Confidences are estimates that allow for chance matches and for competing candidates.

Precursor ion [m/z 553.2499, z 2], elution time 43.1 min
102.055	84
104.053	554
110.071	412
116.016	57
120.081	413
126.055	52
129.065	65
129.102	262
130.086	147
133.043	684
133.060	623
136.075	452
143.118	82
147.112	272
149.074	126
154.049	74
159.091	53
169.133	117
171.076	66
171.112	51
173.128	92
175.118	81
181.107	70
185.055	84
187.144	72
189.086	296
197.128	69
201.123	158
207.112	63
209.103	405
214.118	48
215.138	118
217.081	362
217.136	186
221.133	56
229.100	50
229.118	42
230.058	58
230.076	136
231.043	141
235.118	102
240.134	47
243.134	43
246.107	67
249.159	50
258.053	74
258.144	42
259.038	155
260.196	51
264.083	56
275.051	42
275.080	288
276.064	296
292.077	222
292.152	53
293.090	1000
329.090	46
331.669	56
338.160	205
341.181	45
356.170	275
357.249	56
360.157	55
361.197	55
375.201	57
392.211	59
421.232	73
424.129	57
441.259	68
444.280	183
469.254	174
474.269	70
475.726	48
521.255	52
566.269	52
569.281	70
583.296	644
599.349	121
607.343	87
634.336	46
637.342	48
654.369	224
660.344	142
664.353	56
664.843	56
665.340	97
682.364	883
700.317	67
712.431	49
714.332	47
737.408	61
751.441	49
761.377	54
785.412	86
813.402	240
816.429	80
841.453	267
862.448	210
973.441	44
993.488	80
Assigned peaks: 133.06: y1, 293.09: y2, 424.13: y3, 209.10: b2, 356.17: b3, 469.25: b4, 583.30: b5, 292.15: b5²⁺, 682.36: b6, 813.40: b7, 973.44: b8, 275.08: y2-H2O, 276.06: y2-NH3, 338.16: b3-H2O, 566.27: b5-NH3, 664.35: b6-H2O, 665.34: b6-NH3, 181.11: a2, 441.26: a4, 654.37: a6, 785.41: a7, 214.12: int NV, 264.08: int MC(+57.02)-CO, 292.08: int MC(+57.02), 375.20: int FIN, 474.27: int FINV, 104.05: immonium M, 110.07: immonium H, 120.08: immonium F, 133.04: immonium C(cam)
Peptide call: HAFINVMC(+57.02)N
Est. probability: 99%
Modified residues: carbamidomethylation on C8; Theoretical neutral mass: 1104.4845 Da; Precursor mass error: +0.7 ppm; Explained intensity: 55%; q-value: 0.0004; Protein: Uncharacterized protein LOC116295241 (LOC116295241, A0A6P8I1W5); Protein positions: 222-230; Order taken from the database: H1-A2

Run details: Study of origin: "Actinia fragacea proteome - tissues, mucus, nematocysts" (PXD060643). This one is from Actinia fragacea. Sample details: material: nematocysts; extract: SDT buffer protein extract, trypsin digest. Digestion enzyme: trypsin. These spectra were measured on Q Exactive HF.